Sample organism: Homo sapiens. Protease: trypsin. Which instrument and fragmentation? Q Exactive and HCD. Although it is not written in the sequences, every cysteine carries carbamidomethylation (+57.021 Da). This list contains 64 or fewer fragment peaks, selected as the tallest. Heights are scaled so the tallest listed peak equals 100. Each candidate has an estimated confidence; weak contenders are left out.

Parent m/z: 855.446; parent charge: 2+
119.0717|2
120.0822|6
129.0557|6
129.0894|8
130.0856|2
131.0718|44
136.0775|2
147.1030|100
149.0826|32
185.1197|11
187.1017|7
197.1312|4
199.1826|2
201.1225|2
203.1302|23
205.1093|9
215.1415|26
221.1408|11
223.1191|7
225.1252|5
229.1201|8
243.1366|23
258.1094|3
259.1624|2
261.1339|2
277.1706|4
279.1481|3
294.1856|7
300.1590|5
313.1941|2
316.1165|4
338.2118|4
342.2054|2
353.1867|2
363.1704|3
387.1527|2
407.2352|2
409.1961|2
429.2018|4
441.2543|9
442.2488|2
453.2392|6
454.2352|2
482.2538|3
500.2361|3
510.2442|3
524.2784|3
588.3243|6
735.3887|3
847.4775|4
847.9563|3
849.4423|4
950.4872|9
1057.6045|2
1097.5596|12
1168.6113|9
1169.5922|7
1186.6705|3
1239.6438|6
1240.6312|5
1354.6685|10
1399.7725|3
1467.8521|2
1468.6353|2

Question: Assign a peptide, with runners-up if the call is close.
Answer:
1. ELIDAAFTNFFFFK: very high, 99%

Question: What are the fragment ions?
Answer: a2 = 215.1415, b2 = 243.1366, y8 = 1097.5596, y11 = 1354.6685, y9 = 1168.6113, y7 = 950.4872, y3 = 441.2543, y2 = 294.1856, y4 = 588.3243, b4-H2O = 453.2392, immonium F = 120.0822, y10 = 1239.6438, internal IDA = 300.1590, b2-H2O = 225.1252, y6 = 849.4423, b3-H2O = 338.2118, y5 = 735.3887, b5-H2O = 524.2784, internal DAA = 258.1094, internal FTNF = 510.2442, internal FTN = 363.1704, y1-NH3 = 130.0856, internal LID = 342.2054

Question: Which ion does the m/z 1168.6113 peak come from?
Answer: m/z 1168.6113: y9, the last 9 residues (AFTNFFFFK), charge 1+.

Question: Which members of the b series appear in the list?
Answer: b2.

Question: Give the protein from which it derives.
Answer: Protein O-glucosyltransferase 2 (POGLUT2, Q6UW63), residues 328 to 341.